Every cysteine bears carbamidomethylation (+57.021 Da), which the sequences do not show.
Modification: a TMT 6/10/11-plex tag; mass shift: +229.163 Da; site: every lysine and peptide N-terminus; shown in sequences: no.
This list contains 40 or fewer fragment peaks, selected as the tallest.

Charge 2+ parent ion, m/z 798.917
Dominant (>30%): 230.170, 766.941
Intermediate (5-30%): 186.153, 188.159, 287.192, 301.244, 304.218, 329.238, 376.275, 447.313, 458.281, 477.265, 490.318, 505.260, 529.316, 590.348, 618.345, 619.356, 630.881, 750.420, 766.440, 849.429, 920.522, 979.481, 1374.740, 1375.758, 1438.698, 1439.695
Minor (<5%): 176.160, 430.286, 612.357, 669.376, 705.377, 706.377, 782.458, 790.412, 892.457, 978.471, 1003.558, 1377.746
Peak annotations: 376.275 y1 +K; 490.318 y2 +N; 619.356 y3 +E; 892.457 y6 +GSE; 979.481 y7 +S; 287.192 b1 +G; 505.260 b2 +W(+31.99); 618.345 b3 +I; 705.377 b4 +S; 849.429 b6 +GS; 978.471 b7 +E; 477.265 a2; 590.348 a3; 230.170 intact tag
Suggested sequence: GW(+31.99)ISGSEENK - 0.90
PTMs: dioxidation on W2; Molecular formula: C63[13C]8H111N15[15N]2O24; Monoisotopic mass: 1595.8197 Da; Intensity explained: 47%; Organism: Mus musculus; Neutral mass: 1595.819 Da

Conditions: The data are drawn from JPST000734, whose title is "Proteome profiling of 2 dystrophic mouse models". Sampled organism(s): Mus musculus. Enzyme used for proteolysis: trypsin. The peptide ions were fragmented by HCD; the mass spectrometer was Q Exactive.